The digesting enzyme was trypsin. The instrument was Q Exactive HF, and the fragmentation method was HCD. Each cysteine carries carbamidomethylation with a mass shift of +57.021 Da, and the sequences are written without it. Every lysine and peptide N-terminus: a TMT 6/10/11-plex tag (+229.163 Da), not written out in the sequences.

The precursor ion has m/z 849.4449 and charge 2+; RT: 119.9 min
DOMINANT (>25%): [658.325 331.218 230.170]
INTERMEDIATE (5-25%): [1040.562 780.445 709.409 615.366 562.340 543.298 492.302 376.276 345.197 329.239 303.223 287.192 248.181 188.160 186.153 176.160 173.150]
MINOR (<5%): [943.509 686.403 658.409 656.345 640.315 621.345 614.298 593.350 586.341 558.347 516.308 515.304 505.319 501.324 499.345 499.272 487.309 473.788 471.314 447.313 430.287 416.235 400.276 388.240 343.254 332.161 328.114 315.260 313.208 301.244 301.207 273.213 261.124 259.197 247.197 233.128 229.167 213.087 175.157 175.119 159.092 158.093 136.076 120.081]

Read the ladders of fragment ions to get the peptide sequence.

The neutral mass is 1696.875 Da for the 2+ precursor at m/z 849.4449.

The y series goes from the C-terminus, and its starting value is water plus a proton (19.018):
y1 376.276: +357.258 = K(+229.16)
y2 505.319: +129.043 = E
y3 562.340: +57.021 = G
y4 709.409: +147.069 = F
y5 780.445: +71.036 = A
y6 943.509: +163.064 = Y
y7 1040.562: +97.053 = P
What is left from the last y ion to MH+: 657.32 = an unresolved gap

Start at 1.007 (a proton) and follow the b series from the N-terminus:
b1 331.218: +330.211 = T with the terminal +229.16
b3 543.298: +212.080 = possibly D + P (order not shown)
b4 658.325: +115.027 = D

Together the steps give T[gap 212.080]DPYAFGEK, with each open stretch written as its mass.

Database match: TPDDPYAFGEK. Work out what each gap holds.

212.080: PD, 212.080 by calculation
Calculated mass 1696.871 Da; observed 1696.875 Da.

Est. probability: 99%
Fragment annotation:
m/z 120.08: immonium F
m/z 136.08: immonium Y
m/z 230.17: cleaved tag
m/z 303.22: a1
m/z 328.11: PDD internal
m/z 331.22: b1
m/z 332.16: PYA internal
m/z 376.28: y1
m/z 400.28: a2
m/z 487.31: y2-H2O
m/z 505.32: y2
m/z 515.30: a3
m/z 543.30: b3
m/z 562.34: y3
m/z 640.32: b4-H2O
m/z 658.33: b4
m/z 709.41: y4
m/z 780.45: y5
m/z 943.51: y6
m/z 1040.56: y7